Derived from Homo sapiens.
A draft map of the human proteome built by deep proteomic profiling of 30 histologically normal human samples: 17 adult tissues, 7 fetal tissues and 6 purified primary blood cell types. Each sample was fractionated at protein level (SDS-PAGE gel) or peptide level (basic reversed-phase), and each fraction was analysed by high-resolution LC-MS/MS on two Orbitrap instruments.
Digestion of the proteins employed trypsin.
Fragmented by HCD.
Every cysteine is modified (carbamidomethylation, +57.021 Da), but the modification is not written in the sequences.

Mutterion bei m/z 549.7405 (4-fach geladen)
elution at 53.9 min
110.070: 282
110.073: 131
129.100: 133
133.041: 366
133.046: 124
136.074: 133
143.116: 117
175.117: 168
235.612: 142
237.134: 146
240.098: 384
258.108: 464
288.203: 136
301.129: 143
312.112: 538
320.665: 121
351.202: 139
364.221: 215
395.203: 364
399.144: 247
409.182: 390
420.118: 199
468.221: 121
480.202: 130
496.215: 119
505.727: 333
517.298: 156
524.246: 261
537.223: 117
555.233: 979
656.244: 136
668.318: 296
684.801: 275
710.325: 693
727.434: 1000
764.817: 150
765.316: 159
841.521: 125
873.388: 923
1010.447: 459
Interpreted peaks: 175.117 is y1+ +R; 395.203 is y3+ +YG; 524.246 is y4+ +E; 710.325 is y5+ +W; 873.388 is y6+ +Y; 1010.447 is y7+ +H; 505.727 is y7++; 684.801 is y11++; 764.817 is y12++ +C; 312.112 is b2+ +[Carbamyl]-MH; 399.144 is b3+ +S; 555.233 is b5+ +VG; 668.318 is b6+ +I; 496.215 is b13+++; 480.202 is b4-H2O+; 537.223 is b5-H2O+; 237.134 is VH internal; 301.129 is HY internal; 420.118 is CGSD internal; 110.070 is Imm-H; 133.041 is Imm-C(cam); 136.074 is Imm-Y; 765.316 is y12++ iso1
Hits:
1. [Carbamyl]-MHSVGICGSDVHYWEYGR [almost certain, 99%]
Modified residues: carbamylation on the N-terminus
Elemental formula: C95H134N28O29S2
Precursor error: +0.7 ppm
Explained intensity: 65%
Cleavages seen: 11 of 17
Protein's organism: Homo sapiens
Order not shown by the fragments: M1-H2, V4-G5, G8-V11, Y16-G17